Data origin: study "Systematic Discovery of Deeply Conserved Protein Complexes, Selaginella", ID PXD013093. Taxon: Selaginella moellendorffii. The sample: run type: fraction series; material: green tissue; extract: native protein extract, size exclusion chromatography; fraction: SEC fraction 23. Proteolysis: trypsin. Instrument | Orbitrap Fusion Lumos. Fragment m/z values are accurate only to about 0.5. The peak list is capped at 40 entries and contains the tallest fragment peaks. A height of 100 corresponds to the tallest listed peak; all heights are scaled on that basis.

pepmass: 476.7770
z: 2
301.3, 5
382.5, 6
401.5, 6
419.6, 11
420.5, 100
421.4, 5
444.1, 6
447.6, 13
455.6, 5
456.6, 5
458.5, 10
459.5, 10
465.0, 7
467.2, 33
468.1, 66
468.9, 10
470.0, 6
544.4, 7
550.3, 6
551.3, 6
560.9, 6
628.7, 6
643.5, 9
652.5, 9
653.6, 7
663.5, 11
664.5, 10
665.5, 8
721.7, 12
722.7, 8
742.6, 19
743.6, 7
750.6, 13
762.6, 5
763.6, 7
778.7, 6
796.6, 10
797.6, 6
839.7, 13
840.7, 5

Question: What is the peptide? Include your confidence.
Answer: IPVVNEPGK
ID confidence: 0.99

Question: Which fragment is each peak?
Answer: 301.3: y3 +PGK, 544.4: y5 +NE, 643.5: y6 +V, 742.6: y7 +V, 839.7: y8 +P, 420.5: y8 2+, 652.5: b6, 468.1: precursor-H2O 2+, 743.6: y7 isotope, 840.7: y8 isotope